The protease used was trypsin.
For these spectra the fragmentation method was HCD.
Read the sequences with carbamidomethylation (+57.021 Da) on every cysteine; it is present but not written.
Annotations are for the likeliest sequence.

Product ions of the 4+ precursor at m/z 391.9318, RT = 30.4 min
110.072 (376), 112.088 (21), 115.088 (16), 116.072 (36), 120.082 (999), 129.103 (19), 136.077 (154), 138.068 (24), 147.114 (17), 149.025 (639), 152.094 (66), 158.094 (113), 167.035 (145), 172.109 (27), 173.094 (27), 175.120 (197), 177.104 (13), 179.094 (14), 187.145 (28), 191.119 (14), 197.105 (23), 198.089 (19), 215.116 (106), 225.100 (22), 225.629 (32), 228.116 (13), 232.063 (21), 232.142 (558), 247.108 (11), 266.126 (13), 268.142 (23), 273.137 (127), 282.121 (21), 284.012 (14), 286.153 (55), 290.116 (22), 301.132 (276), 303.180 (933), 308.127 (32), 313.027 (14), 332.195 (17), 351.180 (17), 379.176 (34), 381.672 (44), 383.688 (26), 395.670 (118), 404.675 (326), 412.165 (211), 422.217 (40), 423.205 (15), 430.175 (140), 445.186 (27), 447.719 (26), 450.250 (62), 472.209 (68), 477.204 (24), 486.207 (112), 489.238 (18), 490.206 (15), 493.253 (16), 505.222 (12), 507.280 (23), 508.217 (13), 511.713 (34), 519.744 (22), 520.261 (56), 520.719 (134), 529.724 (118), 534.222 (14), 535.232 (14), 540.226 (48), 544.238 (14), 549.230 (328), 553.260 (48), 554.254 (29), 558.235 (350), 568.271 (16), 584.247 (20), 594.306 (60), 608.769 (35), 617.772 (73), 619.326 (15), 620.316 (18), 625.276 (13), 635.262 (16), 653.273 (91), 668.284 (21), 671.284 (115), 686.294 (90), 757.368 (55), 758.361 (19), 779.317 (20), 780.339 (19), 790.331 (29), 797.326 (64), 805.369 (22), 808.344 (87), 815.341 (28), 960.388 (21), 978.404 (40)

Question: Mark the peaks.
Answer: y1 +R at 175.12, y2 +G at 232.14, y3 +A at 303.18, y3^2 at 152.09, y4 +F at 450.25, y4^2 at 225.63, y6 +SG at 594.31, y7 +Y at 757.37, y8^2 +H at 447.72, y10^2 +GS at 519.74, y11^2 +P at 568.27, b2 +HY at 301.13, b3 +E at 430.18, b5 +PG at 584.25, b6 +S at 671.28, b7 +H at 808.34, b7^2 at 404.68, b8^2 +Y at 486.21, b9^2 +S at 529.72, b10^2 +G at 558.24, y1-17 at 158.09, y2-17 at 215.12, y3-17 at 286.15, b3-18 at 412.17, b6-18 at 653.27, b7-18 at 790.33, b7-18^2 at 395.67, b8-18^2 at 477.20, b9-18^2 at 520.72, b10-18^2 at 549.23, a2 at 273.14, int. SH-28 at 197.11, int. SH at 225.10, int. GSH at 282.12, int. YSG-18 at 290.12, int. YSG at 308.13, int. PGSH at 379.18, int. GSHY at 445.19, immonium H at 110.07, immonium R-17 at 112.09, immonium F at 120.08, immonium Y at 136.08

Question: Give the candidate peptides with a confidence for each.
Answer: HYEPGSHYSGFAGR
Confidence in the match: 0.99

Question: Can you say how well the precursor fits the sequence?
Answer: Theoretical m/z 391.9286; mass error +8.0 ppm.

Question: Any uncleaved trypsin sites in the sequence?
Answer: No, none.